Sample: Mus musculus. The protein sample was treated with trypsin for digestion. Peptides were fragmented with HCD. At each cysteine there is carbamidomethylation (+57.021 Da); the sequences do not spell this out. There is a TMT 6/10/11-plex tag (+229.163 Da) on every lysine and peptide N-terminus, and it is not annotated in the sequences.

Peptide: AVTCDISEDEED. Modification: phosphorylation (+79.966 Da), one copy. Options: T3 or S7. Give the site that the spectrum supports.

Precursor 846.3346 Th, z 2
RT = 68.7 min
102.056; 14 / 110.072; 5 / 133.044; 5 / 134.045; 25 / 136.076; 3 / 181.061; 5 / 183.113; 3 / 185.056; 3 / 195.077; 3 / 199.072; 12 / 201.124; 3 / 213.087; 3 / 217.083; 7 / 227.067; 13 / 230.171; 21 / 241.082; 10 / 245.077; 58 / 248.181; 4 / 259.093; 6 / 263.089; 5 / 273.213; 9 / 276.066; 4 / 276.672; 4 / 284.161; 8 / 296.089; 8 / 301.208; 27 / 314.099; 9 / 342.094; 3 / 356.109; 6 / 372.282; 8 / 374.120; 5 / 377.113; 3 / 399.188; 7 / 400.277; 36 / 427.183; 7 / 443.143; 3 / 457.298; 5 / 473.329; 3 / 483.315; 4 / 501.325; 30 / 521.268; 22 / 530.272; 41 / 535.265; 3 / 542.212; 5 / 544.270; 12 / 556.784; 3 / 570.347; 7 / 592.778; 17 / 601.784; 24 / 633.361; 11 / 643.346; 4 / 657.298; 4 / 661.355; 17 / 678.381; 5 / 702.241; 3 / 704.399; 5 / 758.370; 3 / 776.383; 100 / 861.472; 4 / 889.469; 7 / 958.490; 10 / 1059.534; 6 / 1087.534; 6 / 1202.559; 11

The site turns out to be S7: AVTCDIS[+79.9663]EDEED. b3 at 501.325, b4 at 661.355 and b5 at 776.383 will fit S7 but will not fit T3.

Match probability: 0.99
Ions assigned: E immonium = 102.056, C(cam) immonium = 133.044, y1 = 134.045, internal VT-H2O = 183.113, internal VT = 201.124, tag ion = 230.171, internal EE-H2O = 241.082, y2-H2O = 245.077, internal EE = 259.093, y2 = 263.089, a1 = 273.213, internal CD = 276.066, b1 = 301.208, a2 = 372.282, y3-H2O = 374.120, internal TCD = 377.113, b2 = 400.277, a3 = 473.329, b3-H2O = 483.315, b3 = 501.325, a4 = 633.361, b4-H2O = 643.346, b4 = 661.355, b5-H2O = 758.370, b5 = 776.383, a6 = 861.472, b6 = 889.469, b7-H3PO4 = 958.490, b8-H3PO4 = 1087.534, b9-H3PO4 = 1202.559